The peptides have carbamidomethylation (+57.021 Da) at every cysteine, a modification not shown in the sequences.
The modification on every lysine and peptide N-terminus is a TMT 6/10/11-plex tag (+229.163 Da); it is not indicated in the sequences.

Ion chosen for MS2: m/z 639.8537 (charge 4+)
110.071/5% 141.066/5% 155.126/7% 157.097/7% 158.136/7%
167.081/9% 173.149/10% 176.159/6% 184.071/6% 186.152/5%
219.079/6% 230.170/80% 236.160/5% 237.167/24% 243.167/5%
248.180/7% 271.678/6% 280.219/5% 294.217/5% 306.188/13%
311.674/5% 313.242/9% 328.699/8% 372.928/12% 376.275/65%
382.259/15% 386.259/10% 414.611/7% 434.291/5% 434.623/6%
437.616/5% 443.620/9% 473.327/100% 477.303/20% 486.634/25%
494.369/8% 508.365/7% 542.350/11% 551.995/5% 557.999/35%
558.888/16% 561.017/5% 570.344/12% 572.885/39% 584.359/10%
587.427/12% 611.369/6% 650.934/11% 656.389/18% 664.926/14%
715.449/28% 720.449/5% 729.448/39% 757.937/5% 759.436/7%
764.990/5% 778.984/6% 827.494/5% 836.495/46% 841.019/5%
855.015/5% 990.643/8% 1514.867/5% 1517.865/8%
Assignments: 376.275 is y1 +K, 473.327 is y2 +P, 237.167 is y2++, 587.427 is b1 +K, 294.217 is b1++, 508.365 is b3++ +KA, 572.885 is b4++ +E, 382.259 is b4+++, 414.611 is b5+++ +P, 664.926 is b6++ +S, 443.620 is b6+++, 729.448 is b7++ +E, 486.634 is b7+++, 778.984 is b8++ +V, 836.495 is b9++ +D, 557.999 is b9+++, 542.350 is y3-H3PO4, 271.678 is y3-H3PO4++, 656.389 is y4-H3PO4, 328.699 is y4-H3PO4++, 720.449 is b7-H2O++, 827.494 is b9-H2O++, 230.170 is intact tag
Call: KKAEPSEVDMNS(+79.97)PK
Estimated probability: 99%
Other candidates: none close
Precursor error: +0.6 ppm | Matched intensity: 64% | Cleavages seen: 10 of 13 | Taxon: Homo sapiens | Order not shown by the fragments: K2-A3, M10-S12

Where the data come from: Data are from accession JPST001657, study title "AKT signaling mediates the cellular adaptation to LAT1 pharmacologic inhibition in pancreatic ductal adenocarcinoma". Species of origin: Homo sapiens. Protein cleavage by trypsin. Mass spectrometer used: Q Exactive.